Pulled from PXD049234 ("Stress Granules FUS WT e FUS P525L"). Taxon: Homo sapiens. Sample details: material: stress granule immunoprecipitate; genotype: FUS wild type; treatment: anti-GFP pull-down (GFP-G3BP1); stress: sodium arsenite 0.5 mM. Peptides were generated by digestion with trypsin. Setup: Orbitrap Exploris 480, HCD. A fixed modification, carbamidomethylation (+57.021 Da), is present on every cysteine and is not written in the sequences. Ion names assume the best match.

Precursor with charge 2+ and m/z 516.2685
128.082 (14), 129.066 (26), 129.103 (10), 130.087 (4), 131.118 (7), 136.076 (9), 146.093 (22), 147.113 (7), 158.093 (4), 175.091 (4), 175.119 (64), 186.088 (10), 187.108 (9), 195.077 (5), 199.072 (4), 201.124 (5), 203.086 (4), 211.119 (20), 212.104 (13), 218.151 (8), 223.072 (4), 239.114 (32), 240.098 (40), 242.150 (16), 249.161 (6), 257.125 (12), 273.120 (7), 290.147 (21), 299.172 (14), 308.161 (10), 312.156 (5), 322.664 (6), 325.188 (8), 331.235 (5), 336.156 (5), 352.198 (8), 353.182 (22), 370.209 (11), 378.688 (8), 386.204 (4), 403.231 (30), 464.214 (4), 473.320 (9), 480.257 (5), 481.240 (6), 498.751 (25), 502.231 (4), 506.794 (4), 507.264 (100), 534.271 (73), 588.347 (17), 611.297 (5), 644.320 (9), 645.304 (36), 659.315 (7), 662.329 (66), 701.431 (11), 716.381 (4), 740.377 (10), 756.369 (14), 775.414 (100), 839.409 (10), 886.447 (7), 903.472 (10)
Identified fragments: y1-NH3 at 158.09 | y1 at 175.12 | b2-H2O at 239.11 | b2-NH3 at 240.10 | internal-QL at 242.15 | b2 at 257.13 | y2-NH3 at 273.12 | y2 at 290.15 | y5-H2O²⁺ at 322.66 | b3-H2O at 352.20 | b3-NH3 at 353.18 | b3 at 370.21 | y3-NH3 at 386.20 | y3 at 403.23 | b4-H2O at 480.26 | b4-NH3 at 481.24 | prec-H2O²⁺ at 507.26 | y4 at 534.27 | b5-H2O at 611.30 | y5-H2O at 644.32 | y5-NH3 at 645.30 | y5 at 662.33 | y6 at 775.41 | b7-H2O at 839.41 | y7-NH3 at 886.45 | y7 at 903.47
Suggested sequence: QQLQMLDR [99%]
Elemental formula: C42H74N14O14S
Theoretical neutral mass: 1030.5230 Da
Explained intensity: 67%
Bonds covered: 7 of 7
Protein match: Centrosomal protein of 128 kDa (CEP128, Q6ZU80)
Taxon: Homo sapiens
Stretches of unproven order: none